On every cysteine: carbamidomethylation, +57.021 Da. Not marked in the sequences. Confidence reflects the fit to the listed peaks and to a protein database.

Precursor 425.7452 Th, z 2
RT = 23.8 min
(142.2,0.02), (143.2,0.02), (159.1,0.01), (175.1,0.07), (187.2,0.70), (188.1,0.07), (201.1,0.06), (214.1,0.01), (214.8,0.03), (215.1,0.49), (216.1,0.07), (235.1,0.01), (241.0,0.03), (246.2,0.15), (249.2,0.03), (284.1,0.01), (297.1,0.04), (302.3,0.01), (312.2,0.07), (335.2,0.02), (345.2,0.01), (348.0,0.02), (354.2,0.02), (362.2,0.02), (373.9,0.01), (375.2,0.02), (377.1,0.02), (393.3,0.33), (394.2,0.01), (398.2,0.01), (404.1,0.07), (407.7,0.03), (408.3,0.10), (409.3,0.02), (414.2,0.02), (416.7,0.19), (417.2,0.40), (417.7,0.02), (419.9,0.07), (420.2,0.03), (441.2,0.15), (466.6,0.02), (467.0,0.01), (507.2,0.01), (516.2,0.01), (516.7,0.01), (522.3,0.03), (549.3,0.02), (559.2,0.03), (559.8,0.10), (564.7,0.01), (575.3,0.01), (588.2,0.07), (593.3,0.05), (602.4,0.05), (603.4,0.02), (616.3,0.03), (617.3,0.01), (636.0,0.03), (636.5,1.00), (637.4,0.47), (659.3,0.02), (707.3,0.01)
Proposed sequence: TISTLTSK (prob. 0.95)
Modified residues: none; Calculated monoisotopic mass: 849.4807 Da; Mass error: -5.8 ppm; Matched intensity: 52%; From protein: Heterokaryon incompatibility domain-containing protein (AB1Y20_018942, A0AB34JPV5); Location: 294-301; Species: Prymnesium parvum; Measured neutral mass: 849.476 Da
Annotation: a2 (187.2) | b2 (215.1) | y3 (335.2) | precursor-H2O 2+ (416.7) | y5 (549.3) | y6 (636.5) | y6 isotope (637.4)

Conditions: Sample from Prymnesium parvum. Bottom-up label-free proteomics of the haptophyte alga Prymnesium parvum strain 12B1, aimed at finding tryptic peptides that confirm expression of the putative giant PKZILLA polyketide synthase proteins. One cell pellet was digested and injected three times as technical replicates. Experimental condition: strain: 12B1; material: lyophilized cell pellet; extract: tryptic peptides (urea/SDS lysate). Protease for the digest: trypsin. Setup: Orbitrap Fusion, CID. MS2 resolution: low (0.5 m/z tolerance).